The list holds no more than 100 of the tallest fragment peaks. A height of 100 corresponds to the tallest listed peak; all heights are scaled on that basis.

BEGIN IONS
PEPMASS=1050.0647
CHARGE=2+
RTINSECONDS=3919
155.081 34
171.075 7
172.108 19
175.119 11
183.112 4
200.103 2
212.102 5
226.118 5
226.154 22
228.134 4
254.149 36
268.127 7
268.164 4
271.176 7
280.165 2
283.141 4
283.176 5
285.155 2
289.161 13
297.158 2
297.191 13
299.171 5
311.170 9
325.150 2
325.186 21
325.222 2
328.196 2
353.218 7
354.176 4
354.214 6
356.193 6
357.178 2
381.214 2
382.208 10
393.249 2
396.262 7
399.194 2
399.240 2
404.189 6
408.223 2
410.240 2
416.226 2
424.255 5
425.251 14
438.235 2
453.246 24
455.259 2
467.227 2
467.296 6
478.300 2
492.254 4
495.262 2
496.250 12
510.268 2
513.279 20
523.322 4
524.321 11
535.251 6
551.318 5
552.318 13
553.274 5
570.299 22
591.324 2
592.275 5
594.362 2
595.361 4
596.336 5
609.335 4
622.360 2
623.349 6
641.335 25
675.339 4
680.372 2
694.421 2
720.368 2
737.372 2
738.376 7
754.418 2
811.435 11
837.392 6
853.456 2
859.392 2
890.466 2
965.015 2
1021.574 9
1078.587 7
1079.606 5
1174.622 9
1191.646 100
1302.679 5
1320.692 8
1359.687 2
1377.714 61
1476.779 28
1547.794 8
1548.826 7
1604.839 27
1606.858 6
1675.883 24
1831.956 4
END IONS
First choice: GLPGVAGAVGEP(ox)GPLGIAGPP(ox)GAR
Assignment confidence: favoured, 75%
Peaks accounted for: {"1191.646": "y13", "1377.714": "y15", "254.149": "internal PGV", "155.081": "internal PG", "1476.779": "y16", "1604.839": "y18", "641.335": "y7", "1675.883": "y19", "453.246": "internal PGVAGA", "570.299": "y6", "325.186": "b4", "513.279": "y5", "297.191": "a4", "552.318": "b7", "496.250": "y5-NH3", "524.321": "a7", "175.119": "y1", "811.435": "y9", "382.208": "internal PGVAG", "1021.574": "y11", "1174.622": "y13-NH3", "1320.692": "y14", "1547.794": "y17", "268.127": "internal P(ox)GP", "396.262": "a5", "171.075": "internal P(ox)G", "1078.587": "y12", "623.349": "b8", "596.336": "y13^2+", "226.118": "internal AGP", "553.274": "y6-NH3", "299.171": "internal VAGA", "424.255": "b5", "551.318": "internal P(ox)GPLGI", "1302.679": "y14-H2O", "1831.956": "y21", "228.134": "internal GVA", "268.164": "b3", "965.015": "y22^2+", "416.226": "y4", "285.155": "internal GVAG", "381.214": "internal P(ox)GPL", "1359.687": "y15-H2O", "438.235": "internal P(ox)GPLG", "325.150": "internal GPP(ox)G", "754.418": "y8", "357.178": "internal AVGE", "200.103": "internal AGA", "890.466": "b11-H2O", "399.194": "y4-NH3"}

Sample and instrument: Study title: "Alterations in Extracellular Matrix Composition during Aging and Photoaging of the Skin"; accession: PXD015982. Sample source (organism): Homo sapiens. Sample details: material: skin, inner arm (sun-protected); extract: insoluble ECM fraction (CNBr digest). The peptides result from digestion with trypsin. Spectra were acquired on LTQ Orbitrap Velos.